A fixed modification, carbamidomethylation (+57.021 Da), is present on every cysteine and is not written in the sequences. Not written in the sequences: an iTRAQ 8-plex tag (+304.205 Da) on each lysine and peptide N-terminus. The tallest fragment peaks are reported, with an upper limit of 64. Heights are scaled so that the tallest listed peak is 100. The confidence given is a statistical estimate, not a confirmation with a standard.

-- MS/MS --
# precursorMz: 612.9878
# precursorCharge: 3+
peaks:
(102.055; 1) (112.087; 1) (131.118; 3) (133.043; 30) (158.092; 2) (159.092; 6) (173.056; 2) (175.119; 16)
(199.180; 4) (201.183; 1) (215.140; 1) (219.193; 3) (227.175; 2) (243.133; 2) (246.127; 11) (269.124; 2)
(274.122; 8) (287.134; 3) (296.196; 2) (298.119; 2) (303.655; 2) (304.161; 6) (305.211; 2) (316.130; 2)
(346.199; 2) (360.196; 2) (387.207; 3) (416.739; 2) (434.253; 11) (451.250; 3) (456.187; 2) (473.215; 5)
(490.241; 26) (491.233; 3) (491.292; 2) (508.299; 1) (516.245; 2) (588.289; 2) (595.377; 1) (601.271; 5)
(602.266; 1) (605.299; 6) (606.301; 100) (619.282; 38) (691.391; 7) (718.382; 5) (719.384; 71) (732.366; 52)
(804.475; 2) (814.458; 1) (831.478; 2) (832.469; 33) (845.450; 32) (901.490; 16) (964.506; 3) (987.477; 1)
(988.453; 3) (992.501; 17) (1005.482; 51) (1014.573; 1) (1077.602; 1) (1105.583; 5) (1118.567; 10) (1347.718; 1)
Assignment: EGDILCLLEWER
Confidence in the match: very high, 99%
Formula: C74[13C]7H129N20[15N]O25S; Calculated mass: 1835.9394 Da; Error: +1.2 ppm; Intensity explained: 90%; Bonds covered: 10 of 11; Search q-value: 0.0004; Precursor neutral mass: 1835.942 Da
Ion assignments:
* 102.055 = imm. E
* 112.087 = imm. R-NH3
* 133.043 = imm. C(cam)
* 158.092 = y1-NH3
* 159.092 = imm. W
* 173.056 = GD internal
* 175.119 = y1
* 199.180 = IL-CO internal
* 215.140 = LE-CO internal
* 227.175 = IL internal
* 243.133 = LE internal
* 246.127 = LC-CO internal
* 274.122 = LC internal
* 287.134 = y2-NH3
* 298.119 = EW-H2O internal
* 304.161 = y2
* 305.211 = cleaved tag
* 316.130 = EW internal
* 387.207 = ILC internal
* 434.253 = b1
* 473.215 = y3-NH3
* 490.241 = y3
* 516.245 = CLLE internal
* 588.289 = b3-H2O
* 601.271 = y4-H2O
* 606.301 = b3
* 619.282 = y4
* 691.391 = a4
* 719.384 = b4
* 732.366 = y5
* 804.475 = a5
* 814.458 = b5-H2O
* 832.469 = b5
* 845.450 = y6
* 964.506 = a6
* 987.477 = y7-H2O
* 988.453 = y7-NH3
* 992.501 = b6
* 1005.482 = y7
* 1105.583 = b7
* 1118.567 = y8
* 1347.718 = b9

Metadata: The biological source of the sample is Phaeodactylum tricornutum. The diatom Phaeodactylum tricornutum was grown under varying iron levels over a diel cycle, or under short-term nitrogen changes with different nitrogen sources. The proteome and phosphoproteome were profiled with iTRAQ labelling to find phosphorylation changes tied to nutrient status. Experimental condition: material: cells. Peptides were produced with trypsin as the protease. Instrument of acquisition: LTQ Orbitrap Velos.